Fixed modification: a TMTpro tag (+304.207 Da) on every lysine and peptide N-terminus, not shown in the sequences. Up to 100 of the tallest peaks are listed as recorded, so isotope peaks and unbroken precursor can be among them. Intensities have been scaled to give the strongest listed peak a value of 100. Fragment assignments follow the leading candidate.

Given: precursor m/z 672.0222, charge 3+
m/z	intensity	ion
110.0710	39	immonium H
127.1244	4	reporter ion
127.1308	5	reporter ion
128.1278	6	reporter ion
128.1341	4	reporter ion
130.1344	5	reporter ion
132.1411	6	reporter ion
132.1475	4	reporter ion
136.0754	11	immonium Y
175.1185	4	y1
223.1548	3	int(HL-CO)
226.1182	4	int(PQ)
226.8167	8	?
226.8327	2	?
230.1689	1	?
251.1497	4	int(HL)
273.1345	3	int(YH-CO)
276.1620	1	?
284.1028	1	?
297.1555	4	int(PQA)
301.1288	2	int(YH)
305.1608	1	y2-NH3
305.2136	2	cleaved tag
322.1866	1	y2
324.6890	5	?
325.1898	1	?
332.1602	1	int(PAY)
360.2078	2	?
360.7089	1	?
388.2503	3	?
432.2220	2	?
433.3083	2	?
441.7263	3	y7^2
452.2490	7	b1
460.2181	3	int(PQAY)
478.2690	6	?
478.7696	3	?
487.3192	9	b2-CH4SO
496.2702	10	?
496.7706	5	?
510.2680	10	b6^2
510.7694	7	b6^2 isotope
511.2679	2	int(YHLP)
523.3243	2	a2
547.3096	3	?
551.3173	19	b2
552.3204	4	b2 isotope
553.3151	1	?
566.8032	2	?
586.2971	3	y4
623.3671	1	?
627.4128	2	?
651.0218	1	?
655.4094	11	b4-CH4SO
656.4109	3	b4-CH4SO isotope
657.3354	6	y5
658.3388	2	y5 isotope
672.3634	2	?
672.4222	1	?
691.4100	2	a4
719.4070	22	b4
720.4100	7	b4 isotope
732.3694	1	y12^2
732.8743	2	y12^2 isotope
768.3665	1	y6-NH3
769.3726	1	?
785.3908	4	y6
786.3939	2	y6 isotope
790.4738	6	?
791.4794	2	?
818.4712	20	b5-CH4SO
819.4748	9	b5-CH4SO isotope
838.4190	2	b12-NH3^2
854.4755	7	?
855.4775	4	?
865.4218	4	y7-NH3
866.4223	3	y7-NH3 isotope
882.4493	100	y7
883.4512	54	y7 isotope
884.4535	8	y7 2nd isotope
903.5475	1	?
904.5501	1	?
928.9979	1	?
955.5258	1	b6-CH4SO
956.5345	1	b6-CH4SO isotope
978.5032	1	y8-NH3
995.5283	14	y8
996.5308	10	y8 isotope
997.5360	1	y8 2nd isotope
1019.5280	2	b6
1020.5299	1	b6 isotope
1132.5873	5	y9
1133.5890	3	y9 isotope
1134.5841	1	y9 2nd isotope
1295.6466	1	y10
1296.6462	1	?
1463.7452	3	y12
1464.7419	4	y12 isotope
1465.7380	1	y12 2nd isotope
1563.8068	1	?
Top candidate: M(+15.99)VPAYHLPQAYTFR
Confidence: secure, 99%
PTMs: oxidation on M1
Monoisotopic mass: 2013.0467 Da
Mass error: -1.0 ppm
Intensity explained: 84%
Bond coverage: 11 of 13
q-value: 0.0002
Organism: Bdellovibrio bacteriovorus
Precursor neutral mass: 2013.045 Da
Order not shown by the fragments: P3-A4, Y11-T12

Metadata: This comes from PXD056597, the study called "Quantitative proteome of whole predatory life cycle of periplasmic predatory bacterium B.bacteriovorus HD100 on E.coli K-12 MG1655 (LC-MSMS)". This one is from Bdellovibrio bacteriovorus HD100. The sample: strain: HD100 and K-12 MG1655; material: cell pellet; genotype: wild type; medium: Ca/HEPES buffer. Proteolysis: trypsin. Source instrument: Orbitrap Fusion Lumos.